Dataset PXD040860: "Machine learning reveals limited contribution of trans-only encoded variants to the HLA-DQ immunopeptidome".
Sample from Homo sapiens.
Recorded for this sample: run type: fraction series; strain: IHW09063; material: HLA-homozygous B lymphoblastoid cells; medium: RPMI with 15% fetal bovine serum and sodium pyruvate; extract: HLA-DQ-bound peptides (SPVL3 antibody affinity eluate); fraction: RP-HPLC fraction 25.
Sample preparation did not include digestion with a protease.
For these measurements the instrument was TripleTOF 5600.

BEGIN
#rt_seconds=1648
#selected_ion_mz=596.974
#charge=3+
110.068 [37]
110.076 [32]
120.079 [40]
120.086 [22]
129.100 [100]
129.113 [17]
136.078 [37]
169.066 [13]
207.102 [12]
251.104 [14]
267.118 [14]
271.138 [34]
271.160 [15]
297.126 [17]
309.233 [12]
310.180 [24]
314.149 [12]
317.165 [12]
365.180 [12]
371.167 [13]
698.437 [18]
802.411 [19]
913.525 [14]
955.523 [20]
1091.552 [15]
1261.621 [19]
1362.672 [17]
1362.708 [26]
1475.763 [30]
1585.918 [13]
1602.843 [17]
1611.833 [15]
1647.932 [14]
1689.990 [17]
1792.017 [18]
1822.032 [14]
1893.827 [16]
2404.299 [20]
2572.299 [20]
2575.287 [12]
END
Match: ANQLTGLMDM(ox)KIFYK - favoured, 65% or ANQLTGLM(ox)DMKIFYK - outside chance, 35%
Protein match: Sortilin-related receptor (SORL1, Q92673)
Protein's organism: Homo sapiens
Measured neutral mass: 1787.900 Da
Peak annotations for the first candidate:
120.08  F immonium
129.10  y1-H2O
136.08  Y immonium
169.07  b2-NH3
297.13  b3-NH3
310.18  y2
314.15  b3
698.44  y5
802.41  y13^2+
1091.55  y8
1261.62  y10
1362.67  y11
1475.76  y12